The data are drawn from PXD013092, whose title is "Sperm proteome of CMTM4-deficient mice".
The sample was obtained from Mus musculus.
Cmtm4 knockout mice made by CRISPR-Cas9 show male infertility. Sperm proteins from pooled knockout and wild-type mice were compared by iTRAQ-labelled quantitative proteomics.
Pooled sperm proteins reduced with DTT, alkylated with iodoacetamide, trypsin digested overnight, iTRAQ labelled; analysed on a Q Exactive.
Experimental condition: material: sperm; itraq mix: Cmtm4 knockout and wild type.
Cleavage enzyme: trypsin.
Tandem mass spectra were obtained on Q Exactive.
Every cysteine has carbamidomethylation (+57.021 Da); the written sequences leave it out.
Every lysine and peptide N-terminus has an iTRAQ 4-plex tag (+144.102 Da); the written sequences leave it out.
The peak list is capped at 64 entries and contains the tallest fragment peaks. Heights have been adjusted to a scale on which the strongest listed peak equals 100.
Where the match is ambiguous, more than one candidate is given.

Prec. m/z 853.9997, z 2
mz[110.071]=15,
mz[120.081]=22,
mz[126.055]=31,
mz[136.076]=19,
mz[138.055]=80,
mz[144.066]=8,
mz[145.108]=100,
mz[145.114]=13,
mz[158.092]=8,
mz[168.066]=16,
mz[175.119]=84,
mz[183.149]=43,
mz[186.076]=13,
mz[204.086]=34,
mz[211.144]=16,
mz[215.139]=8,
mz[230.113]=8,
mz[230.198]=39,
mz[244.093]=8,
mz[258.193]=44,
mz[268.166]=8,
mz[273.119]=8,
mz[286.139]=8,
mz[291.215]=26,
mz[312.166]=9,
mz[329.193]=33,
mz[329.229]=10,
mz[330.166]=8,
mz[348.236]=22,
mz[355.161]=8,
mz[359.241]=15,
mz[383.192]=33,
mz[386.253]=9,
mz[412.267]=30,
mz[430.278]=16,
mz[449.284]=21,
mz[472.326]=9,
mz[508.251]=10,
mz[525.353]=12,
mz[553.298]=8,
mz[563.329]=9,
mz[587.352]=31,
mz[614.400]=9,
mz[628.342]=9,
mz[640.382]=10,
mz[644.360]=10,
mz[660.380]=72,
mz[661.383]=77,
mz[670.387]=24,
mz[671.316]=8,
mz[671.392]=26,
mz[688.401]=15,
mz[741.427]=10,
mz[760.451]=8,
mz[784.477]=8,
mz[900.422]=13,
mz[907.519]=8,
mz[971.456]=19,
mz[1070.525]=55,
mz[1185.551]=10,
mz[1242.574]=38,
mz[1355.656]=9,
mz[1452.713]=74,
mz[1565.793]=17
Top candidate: LTLDTIFVPNTGK [99%]
PTMs: only the fixed ones
Chemical formula: C73[13C]6H131N17[15N]2O22
Calculated monoisotopic mass: 1705.9858 Da
Error: -0.6 ppm
Intensity explained: 31%
Bonds covered: 10 of 12
Organism: Mus musculus
Precursor neutral mass: 1705.985 Da
Residues whose order the peaks leave open: I6-V8
Annotation: cleaved tag = 145.11, y5 = 660.38, b1 = 258.19, a1 = 230.20, b4 = 587.35, y1 = 291.22, b5-18 = 670.39, y2 = 348.24, imm F = 120.08, y3 = 449.28, b5 = 688.40, b2 = 359.24, y4 = 563.33, b3 = 472.33, int(NTG) = 273.12, int(TLD) = 330.17